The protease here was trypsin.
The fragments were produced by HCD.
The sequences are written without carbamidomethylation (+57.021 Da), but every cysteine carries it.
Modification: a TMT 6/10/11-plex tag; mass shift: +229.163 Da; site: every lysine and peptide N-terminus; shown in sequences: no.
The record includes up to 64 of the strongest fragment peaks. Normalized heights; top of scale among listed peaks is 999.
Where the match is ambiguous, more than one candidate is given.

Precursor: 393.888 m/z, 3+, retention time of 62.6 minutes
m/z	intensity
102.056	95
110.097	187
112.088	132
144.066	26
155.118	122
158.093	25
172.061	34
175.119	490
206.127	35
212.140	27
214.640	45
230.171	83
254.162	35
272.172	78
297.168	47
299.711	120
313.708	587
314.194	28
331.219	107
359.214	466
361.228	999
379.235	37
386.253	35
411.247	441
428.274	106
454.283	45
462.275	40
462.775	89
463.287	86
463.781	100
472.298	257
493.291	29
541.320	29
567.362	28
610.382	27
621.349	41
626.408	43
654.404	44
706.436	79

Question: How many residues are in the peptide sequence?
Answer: It contains 7 residues.

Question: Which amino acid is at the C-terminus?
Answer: R, that is, arginine.

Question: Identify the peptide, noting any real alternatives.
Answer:
  ELS[Phospho]LPRR, near certain

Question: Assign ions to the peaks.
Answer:
175.12  y1
331.22  y2
428.27  y3
214.64  y3^2
359.21  b1
472.30  b2
158.09  y1-NH3
314.19  y2-NH3
411.25  y3-NH3
206.13  y3-NH3^2
610.38  y5-H3PO4
454.28  b2-H2O
541.32  b3-H3PO4
654.40  b4-H3PO4
361.23  parent-H3PO4^3
254.16  PR internal
102.06  immonium E
112.09  immonium R-NH3
230.17  whole tag

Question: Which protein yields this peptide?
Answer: Microtubule-associated serine/threonine-protein kinase 4 (Mast4, Q811L6), residues 214 to 220 (not unique: other genes encoding it, 2).

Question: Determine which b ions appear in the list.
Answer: b1 and b2.

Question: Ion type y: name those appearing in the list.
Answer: y1, y2 and y3.

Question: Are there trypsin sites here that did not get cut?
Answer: 1 left uncut: after R6.